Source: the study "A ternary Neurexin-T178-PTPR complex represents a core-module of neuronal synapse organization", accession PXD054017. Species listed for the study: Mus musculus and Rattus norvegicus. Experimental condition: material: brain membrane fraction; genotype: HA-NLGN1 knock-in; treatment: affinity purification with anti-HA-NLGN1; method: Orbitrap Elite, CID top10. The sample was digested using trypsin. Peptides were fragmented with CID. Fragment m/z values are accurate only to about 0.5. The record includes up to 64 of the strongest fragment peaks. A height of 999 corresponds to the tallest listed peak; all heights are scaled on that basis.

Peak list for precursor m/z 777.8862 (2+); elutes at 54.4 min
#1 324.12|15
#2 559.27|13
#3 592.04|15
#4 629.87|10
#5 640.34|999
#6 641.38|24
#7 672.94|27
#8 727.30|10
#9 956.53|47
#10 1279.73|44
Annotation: 640.34: y12++ | 956.53: y9+ | 1279.73: y12+
Plausible peptides:
1. FQPPEPPSSWAGVR (low)
Measured neutral mass: 1553.758 Da